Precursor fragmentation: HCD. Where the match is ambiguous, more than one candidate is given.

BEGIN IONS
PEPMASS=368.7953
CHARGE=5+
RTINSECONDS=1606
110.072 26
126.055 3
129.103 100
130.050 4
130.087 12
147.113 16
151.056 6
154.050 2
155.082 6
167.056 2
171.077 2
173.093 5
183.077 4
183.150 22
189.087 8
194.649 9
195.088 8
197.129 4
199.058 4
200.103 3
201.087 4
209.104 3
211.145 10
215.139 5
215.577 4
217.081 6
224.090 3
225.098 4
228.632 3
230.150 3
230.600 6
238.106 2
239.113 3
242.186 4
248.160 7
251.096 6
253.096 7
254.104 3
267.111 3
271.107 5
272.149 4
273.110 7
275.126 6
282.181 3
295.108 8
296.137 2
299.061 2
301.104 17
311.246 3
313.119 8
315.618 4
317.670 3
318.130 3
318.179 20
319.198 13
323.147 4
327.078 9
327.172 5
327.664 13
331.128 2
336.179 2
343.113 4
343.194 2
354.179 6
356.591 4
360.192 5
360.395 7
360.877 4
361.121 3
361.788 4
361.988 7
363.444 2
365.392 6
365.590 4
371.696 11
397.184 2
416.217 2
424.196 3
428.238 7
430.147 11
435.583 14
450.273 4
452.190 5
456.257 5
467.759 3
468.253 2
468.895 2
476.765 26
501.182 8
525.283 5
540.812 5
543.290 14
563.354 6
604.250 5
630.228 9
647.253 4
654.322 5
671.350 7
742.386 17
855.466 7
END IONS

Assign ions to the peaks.
110.07 -> imm. H | 129.10 -> y(1)-H2O | 130.09 -> y(1)-NH3 | 147.11 -> y(1) | 224.09 -> b(3) 2+ | 228.63 -> y(4) 2+ | 230.15 -> y(2)-H2O | 248.16 -> y(2) | 272.15 -> y(5) 2+ | 282.18 -> internal PLA | 296.14 -> internal SHA | 318.13 -> b(2) | 318.18 -> y(9) 3+ | 319.20 -> y(3) | 327.17 -> y(6)-H2O 2+ | 327.66 -> y(6)-NH3 2+ | 336.18 -> y(6) 2+ | 360.88 -> y(10) 3+ | 365.39 -> precursor-NH3 5+ | 365.59 -> precursor-NH3 5+ isotope | 371.70 -> y(7) 2+ | 397.18 -> internal SHAT | 424.20 -> internal AQSH | 428.24 -> y(8) 2+ | 456.26 -> y(4) | 467.76 -> y(9)-H2O 2+ | 468.25 -> y(9)-NH3 2+ | 476.77 -> y(9) 2+ | 525.28 -> y(5)-H2O | 540.81 -> y(10) 2+ | 543.29 -> y(5) | 647.25 -> b(5) | 654.32 -> y(6)-NH3 | 671.35 -> y(6) | 742.39 -> y(7) | 855.47 -> y(8)

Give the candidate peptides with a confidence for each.
(carb)-HHEAEIKPLAQSHATK 99%

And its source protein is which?
Myoglobin (MB, P02144), residues 82 to 97.

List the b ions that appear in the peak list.
b2, b3 and b5.

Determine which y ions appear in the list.
y1, y2, y3, y4, y5, y6, y7, y8, y9 and y10.